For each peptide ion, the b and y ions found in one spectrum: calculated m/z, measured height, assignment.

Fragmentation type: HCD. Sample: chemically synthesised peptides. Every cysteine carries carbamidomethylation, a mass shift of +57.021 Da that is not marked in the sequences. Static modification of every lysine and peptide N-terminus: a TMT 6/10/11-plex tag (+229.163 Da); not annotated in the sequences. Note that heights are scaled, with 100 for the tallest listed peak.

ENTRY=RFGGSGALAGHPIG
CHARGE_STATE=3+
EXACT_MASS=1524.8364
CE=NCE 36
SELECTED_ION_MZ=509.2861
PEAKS
189.1234 <8> (y2)
286.1761 <42> (y3)
386.2713 <2> (b1)
396.2217 <1> (b6(2+))
423.2350 <1> (y4)
431.7403 <10> (b7(2+))
480.2565 <1> (y5)
488.2823 <25> (b8(2+))
523.8008 <28> (b9(2+))
551.2936 <1> (y6)
552.3116 <100> (b10(2+))
620.8411 <23> (b11(2+))
862.4733 <4> (b7)
975.5573 <3> (b8)
1046.5945 <4> (b9)
1103.6160 <31> (b10)

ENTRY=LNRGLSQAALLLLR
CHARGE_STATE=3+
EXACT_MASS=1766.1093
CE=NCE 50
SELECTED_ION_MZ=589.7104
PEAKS
175.1190 <100> (y1)
288.2030 <12> (y2)
307.2028 <6> (b3(2+))
335.7135 <3> (b4(2+))
343.2543 <23> (b1)
392.2556 <3> (b5(2+))
401.2871 <8> (y3)
435.7716 <6> (b6(2+))
457.2972 <13> (b2)
499.8009 <44> (b7(2+))
514.3712 <10> (y4)
535.3194 <53> (b8(2+))
570.8380 <34> (b9(2+))
613.3983 <7> (b3)
627.3800 <3> (b10(2+))
698.4923 <10> (y6)
769.5294 <8> (y7)
870.5359 <5> (b6)
897.5880 <4> (y8)
984.6201 <7> (y9)
998.5944 <4> (b7)
1069.6316 <10> (b8)
1140.6687 <8> (b9)
1154.7256 <5> (y11)

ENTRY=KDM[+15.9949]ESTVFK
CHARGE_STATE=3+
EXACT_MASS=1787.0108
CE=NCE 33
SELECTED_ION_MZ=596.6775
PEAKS
294.2177 <5> (b1(2+))
351.7312 <100> (b2(2+))
376.2757 <19> (y1)
425.2489 <6> (b3(2+))
489.7702 <19> (b4(2+))
523.3442 <42> (y2)
533.2862 <15> (b5(2+))
583.8100 <18> (b6(2+))
622.4125 <19> (y3)
633.3442 <15> (b7(2+))
702.4550 <3> (b2)
706.8784 <6> (b8(2+))
723.4603 <12> (y4)
810.4922 <14> (y5)
939.5349 <4> (y6)

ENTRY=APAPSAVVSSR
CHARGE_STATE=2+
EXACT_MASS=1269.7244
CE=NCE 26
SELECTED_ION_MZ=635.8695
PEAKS
175.1190 <5> (y1)
301.2073 <85> (b1)
401.7245 <3> (y8(2+))
469.2972 <8> (b3)
485.7694 <3> (y10(2+))
724.4191 <3> (b6)
802.4418 <8> (y8)
823.4875 <5> (b7)
873.4789 <3> (y9)
922.5559 <5> (b8)
970.5316 <100> (y10)
1096.6200 <5> (b10)

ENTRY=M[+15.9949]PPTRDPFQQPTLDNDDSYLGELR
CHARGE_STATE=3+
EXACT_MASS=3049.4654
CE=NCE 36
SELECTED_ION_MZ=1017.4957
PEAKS
175.1190 <36> (y1)
288.2030 <52> (y2)
377.2056 <45> (b1)
414.7336 <2> (b5(2+))
417.2456 <4> (y3)
472.2471 <21> (b6(2+))
474.2584 <13> (b2)
587.3511 <10> (y5)
658.3370 <10> (b9(2+))
722.3662 <23> (b10(2+))
750.4145 <10> (y6)
804.3810 <9> (y14(2+))
821.4164 <5> (b12(2+))
837.4465 <100> (y7)
877.9585 <3> (b13(2+))
935.4720 <14> (b14(2+))
943.4869 <4> (b6)
952.4734 <54> (y8)
1040.5397 <4> (b7)
1067.5004 <21> (y9)
1107.5204 <8> (b17(2+))
1181.5433 <65> (y10)
1190.0642 <4> (y20(2+))
1232.5680 <4> (b19(2+))
1289.1144 <18> (y22(2+))
1296.5702 <28> (y11)
1315.6666 <4> (b9)
1337.6409 <59> (y23(2+))
1409.6543 <13> (y12)
1510.7020 <8> (y13)
1607.7548 <36> (y14)
1735.8134 <3> (y15)

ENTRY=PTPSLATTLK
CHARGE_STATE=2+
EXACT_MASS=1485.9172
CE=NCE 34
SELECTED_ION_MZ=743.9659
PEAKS
327.2230 <3> (b1)
376.2757 <86> (y1)
428.2707 <100> (b2)
489.3598 <22> (y2)
590.4075 <19> (y3)
612.3555 <14> (b4)
691.4551 <29> (y4)
725.4395 <27> (b5)
762.4922 <32> (y5)
796.4766 <19> (b6)
875.5764 <11> (y6)
897.5243 <9> (b7)
962.6083 <8> (y7)
998.5720 <14> (b8)
1059.6611 <67> (y8)
1111.6560 <12> (b9)
1160.7089 <8> (y9)

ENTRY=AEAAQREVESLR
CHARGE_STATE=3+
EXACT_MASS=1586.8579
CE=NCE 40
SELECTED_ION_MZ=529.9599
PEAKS
175.1190 <100> (y1)
288.2030 <9> (y2)
301.2073 <17> (b1)
375.2350 <46> (y3)
428.7455 <17> (b6(2+))
430.2499 <55> (b2)
444.7485 <3> (y7(2+))
493.2668 <21> (b7(2+))
501.2870 <80> (b3)
504.2776 <35> (y4)
508.7778 <3> (y8(2+))
542.8011 <19> (b8(2+))
572.3242 <60> (b4)
579.8149 <31> (y10(2+))
603.3461 <38> (y5)
607.3223 <61> (b9(2+))
644.3362 <9> (y11(2+))
650.8384 <44> (b10(2+))
700.3827 <19> (b5)
707.3804 <19> (b11(2+))
732.3887 <44> (y6)
1213.6375 <2> (b9)
1300.6694 <3> (b10)

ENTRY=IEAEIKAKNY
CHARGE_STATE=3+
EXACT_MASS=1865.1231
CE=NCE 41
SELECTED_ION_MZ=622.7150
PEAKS
182.0812 <6> (y1)
343.2543 <41> (b1)
472.2969 <68> (b2)
541.3422 <13> (y5(2+))
543.3340 <40> (b3)
571.8629 <23> (b6(2+))
597.8842 <20> (y6(2+))
607.3815 <21> (b7(2+))
653.3820 <39> (y3)
662.4055 <11> (y7(2+))
672.3766 <100> (b4)
697.9240 <19> (y8(2+))
724.4191 <64> (y4)
762.4453 <45> (y9(2+))
785.4606 <40> (b5)
1081.6770 <13> (y5)
1142.7185 <8> (b6)
1323.8037 <8> (y7)

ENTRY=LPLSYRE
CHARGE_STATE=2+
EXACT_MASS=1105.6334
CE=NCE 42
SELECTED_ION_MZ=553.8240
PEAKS
148.0604 <3> (y1)
304.1616 <7> (y2)
343.2543 <100> (b1)
382.7005 <3> (y6(2+))
440.3070 <10> (b2)
467.2249 <6> (y3)
480.2974 <7> (b6(2+))
553.3911 <25> (b3)
554.2569 <5> (y4)
640.4232 <37> (b4)
667.3409 <6> (y5)
764.3937 <73> (y6)
803.4865 <7> (b5)

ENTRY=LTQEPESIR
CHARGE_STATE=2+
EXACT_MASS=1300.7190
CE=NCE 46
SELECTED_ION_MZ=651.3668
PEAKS
175.1190 <100> (y1)
288.2030 <14> (y2)
343.2543 <50> (b1)
375.2350 <46> (y3)
444.3019 <44> (b2)
504.2776 <3> (y4)
572.3605 <56> (b3)
601.3304 <75> (y5)
701.4031 <63> (b4)
730.3730 <5> (y6)
798.4559 <4> (b5)
858.4316 <5> (y7)
927.4985 <7> (b6)
959.4792 <10> (y8)
1014.5305 <2> (b7)

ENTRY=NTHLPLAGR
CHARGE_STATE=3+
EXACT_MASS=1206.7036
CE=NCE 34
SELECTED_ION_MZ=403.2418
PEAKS
175.1190 <12> (y1)
232.1404 <3> (y2)
257.1608 <23> (y5(2+))
291.6635 <32> (b3(2+))
303.1775 <20> (y3)
344.2131 <8> (b1)
348.2055 <7> (b4(2+))
416.2616 <22> (y4)
445.2608 <38> (b2)
513.3143 <100> (y5)
582.3197 <48> (b3)
626.3984 <6> (y6)
695.4038 <4> (b4)

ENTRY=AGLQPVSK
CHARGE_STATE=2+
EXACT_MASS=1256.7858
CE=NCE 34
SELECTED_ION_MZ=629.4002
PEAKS
301.2073 <22> (b1)
358.2288 <14> (b2)
376.2757 <14> (y1)
463.3078 <23> (y2)
471.3128 <36> (b3)
562.3762 <4> (y3)
599.3714 <76> (b4)
659.4290 <100> (y4)
787.4875 <11> (y5)
795.4926 <11> (b6)
900.5716 <4> (y6)
957.5930 <20> (y7)